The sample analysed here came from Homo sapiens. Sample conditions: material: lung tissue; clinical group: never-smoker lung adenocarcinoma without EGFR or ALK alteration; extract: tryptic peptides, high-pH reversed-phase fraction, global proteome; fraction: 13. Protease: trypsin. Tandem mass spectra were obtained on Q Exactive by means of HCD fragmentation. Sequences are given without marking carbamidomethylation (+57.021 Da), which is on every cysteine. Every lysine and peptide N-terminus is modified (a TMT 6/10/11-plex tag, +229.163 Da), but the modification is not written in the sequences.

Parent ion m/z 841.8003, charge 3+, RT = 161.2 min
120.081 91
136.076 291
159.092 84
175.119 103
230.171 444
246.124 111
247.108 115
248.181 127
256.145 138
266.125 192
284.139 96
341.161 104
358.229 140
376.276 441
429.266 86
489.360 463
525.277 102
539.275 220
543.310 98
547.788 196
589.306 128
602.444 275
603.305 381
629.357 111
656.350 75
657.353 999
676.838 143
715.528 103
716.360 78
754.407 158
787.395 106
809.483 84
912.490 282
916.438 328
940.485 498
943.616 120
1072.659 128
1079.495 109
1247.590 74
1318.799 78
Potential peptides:
1. QAGGNPWHQFVENNLILK	confident
Error: -0.4 ppm; Bond coverage: 15 of 17; Protein match: 3-phosphoinositide-dependent protein kinase 1 (PDPK1, O15530); Protein's organism: Homo sapiens; Order not shown by the fragments: none
Labelled peaks: 657.353 [b5], 940.485 [b7], 489.360 [y2], 230.171 [cleaved tag], 376.276 [y1], 603.305 [b9++], 912.490 [a7], 602.444 [y3], 539.275 [b8++], 266.125 [int. HQ], 754.407 [b6], 676.838 [b10++], 358.229 [b1], 256.145 [int. PW-CO], 1072.659 [y7], 943.616 [y6], 629.357 [a5], 715.528 [y4], 543.310 [b4], 284.139 [int. PW], 120.081 [F immonium], 429.266 [b2], 159.092 [W immonium], 1318.799 [y9]